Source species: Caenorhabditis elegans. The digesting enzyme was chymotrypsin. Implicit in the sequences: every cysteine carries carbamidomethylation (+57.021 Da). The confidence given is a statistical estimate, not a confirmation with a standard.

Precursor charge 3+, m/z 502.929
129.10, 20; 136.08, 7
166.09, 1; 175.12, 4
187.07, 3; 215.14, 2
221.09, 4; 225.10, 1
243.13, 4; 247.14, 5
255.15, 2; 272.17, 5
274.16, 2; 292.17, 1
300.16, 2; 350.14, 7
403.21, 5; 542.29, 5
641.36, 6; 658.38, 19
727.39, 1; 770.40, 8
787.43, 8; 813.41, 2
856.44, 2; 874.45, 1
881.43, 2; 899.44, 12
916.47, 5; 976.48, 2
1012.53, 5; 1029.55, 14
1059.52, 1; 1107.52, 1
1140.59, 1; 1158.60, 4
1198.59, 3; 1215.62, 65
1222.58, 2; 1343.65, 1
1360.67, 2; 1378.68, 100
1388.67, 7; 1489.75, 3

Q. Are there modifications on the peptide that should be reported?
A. The answer is no.

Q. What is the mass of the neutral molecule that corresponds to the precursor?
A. Take the m/z, subtract 1.00728, multiply what remains by 3, and you get 1505.765 Da.

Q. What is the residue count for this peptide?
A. 12 amino acid residues.

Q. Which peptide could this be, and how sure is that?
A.
1. KYGEIEEVRMPR (confidence 99%)

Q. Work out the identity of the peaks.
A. y(1) (175.12), y(2) (272.17), y(3) (403.21), y(5) (658.38), y(6) (787.43), y(7) (916.47), y(8) (1029.55), y(9) (1158.60), y(10) (1215.62), y(11) (1378.68), b(2) (292.17), y(2)-NH3 (255.15), y(4)-NH3 (542.29), y(5)-NH3 (641.36), y(6)-NH3 (770.40), y(7)-NH3 (899.44), y(8)-NH3 (1012.53), y(9)-H2O (1140.59), y(10)-NH3 (1198.59), y(11)-H2O (1360.67), b(2)-H2O (274.16), internal GE (187.07), internal EI-CO (215.14), internal YG (221.09), internal EI (243.13), internal GEI (300.16), internal YGE (350.14), imm. Y (136.08)

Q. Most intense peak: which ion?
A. Peak at m/z 1378.68, assigned y(11): the last 11 residues (YGEIEEVRMPR), charge 1+.

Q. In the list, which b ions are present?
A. b2.

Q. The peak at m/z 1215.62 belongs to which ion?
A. Assignment for m/z 1215.62: y(10), i.e. the last 10 residues (GEIEEVRMPR), charge 1+.